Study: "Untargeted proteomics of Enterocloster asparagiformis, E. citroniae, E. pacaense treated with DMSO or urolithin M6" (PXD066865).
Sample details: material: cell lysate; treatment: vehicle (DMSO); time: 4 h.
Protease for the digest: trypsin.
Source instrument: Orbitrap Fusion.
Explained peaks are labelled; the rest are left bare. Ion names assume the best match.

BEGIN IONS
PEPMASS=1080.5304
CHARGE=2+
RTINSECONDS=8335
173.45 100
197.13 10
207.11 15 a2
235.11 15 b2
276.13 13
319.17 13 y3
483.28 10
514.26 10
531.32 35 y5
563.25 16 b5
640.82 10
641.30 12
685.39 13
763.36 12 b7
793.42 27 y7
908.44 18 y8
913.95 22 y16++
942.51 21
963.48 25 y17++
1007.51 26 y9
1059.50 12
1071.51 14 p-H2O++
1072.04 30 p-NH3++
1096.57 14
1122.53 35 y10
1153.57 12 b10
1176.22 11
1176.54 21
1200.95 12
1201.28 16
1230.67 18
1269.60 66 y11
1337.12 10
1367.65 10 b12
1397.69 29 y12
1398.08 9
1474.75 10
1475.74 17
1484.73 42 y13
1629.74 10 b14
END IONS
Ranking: {"SFVNDLSKFDVDFDLVSGR": "firm, 99%"}
Chemical formula: C97H146N24O32
Theoretical neutral mass: 2159.0535 Da
Error: -3.4 ppm
Intensity explained: 57%
Bonds covered: 12 of 18
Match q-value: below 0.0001
Neutral mass: 2159.046 Da